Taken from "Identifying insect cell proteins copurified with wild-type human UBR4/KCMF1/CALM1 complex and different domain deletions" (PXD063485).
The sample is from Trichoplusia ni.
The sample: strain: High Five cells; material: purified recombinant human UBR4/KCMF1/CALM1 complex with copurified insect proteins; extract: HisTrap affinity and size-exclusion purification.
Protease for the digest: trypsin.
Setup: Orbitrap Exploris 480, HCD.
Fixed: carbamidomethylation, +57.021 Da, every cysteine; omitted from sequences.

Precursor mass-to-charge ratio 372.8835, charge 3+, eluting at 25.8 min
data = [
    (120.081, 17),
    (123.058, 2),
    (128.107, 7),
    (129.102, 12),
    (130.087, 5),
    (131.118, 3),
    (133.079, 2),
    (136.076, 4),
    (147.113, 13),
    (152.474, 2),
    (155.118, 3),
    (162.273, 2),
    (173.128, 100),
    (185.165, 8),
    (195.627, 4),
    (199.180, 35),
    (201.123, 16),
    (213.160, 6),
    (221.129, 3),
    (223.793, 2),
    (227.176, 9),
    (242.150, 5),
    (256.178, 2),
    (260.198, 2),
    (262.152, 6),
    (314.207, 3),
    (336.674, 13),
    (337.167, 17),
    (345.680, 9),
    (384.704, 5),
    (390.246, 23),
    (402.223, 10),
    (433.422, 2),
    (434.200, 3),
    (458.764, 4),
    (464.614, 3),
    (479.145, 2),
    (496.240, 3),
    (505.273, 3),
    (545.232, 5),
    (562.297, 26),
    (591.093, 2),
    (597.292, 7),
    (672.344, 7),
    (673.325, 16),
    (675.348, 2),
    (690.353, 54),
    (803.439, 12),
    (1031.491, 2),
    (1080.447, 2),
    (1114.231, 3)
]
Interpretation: TVIIQGDSRK (almost certain)
Modifications: none
Precursor error: -1.1 ppm
Intensity explained: 80%
Backbone bonds with an ion: 7 of 9
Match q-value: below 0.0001
Protein's organism: Trichoplusia ni
Observed mass: 1115.629 Da
Residues whose order the peaks leave open: T1-V2, S8-R9
Assignments: 129.10 (y1-H2O), 130.09 (y1-NH3), 147.11 (y1), 173.13 (a2), 185.17 (internal VI-CO), 195.63 (y3++), 199.18 (internal II-CO), 201.12 (b2), 213.16 (internal VI), 227.18 (internal II), 242.15 (internal IQ), 314.21 (b3), 336.67 (y6-H2O++), 337.17 (y6-NH3++), 345.68 (y6++), 390.25 (y3), 402.22 (y7++), 458.76 (y8++), 505.27 (y4), 562.30 (y5), 672.34 (y6-H2O), 673.33 (y6-NH3), 690.35 (y6), 803.44 (y7)